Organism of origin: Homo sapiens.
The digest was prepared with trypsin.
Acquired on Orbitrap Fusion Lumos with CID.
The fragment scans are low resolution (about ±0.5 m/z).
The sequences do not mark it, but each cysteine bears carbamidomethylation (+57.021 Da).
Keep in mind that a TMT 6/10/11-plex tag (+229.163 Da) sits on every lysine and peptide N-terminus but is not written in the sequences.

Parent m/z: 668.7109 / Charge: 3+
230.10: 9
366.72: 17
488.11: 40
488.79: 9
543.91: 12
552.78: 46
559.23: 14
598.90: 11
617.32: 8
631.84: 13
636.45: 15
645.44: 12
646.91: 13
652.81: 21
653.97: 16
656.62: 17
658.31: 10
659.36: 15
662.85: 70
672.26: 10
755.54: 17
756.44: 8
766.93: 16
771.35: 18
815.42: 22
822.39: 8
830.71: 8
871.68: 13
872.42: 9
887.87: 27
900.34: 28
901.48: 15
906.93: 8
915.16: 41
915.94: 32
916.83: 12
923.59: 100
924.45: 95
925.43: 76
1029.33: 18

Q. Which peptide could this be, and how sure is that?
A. NQSLVEENEKLSR, confident, 99%

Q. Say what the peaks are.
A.
366.72: y4++
488.11: y6++
552.78: y7++
559.23: b3+
617.32: y8++
662.85: precursor-H2O+++
672.26: b4+
766.93: y11++
771.35: b5+
815.42: b10++
830.71: y12++
871.68: b11++
900.34: b6+
901.48: b6+ 13C
915.16: b12++
1029.33: b7+

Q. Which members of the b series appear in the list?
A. b3, b4, b5, b6, b7, b10, b11 and b12.

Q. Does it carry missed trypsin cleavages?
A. Yes: after K10 (1 in all).

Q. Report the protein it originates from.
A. Chromosome-associated kinesin KIF4A (KIF4A, O95239), residues 392 to 404; the same sequence is also encoded elsewhere (other genes: 1).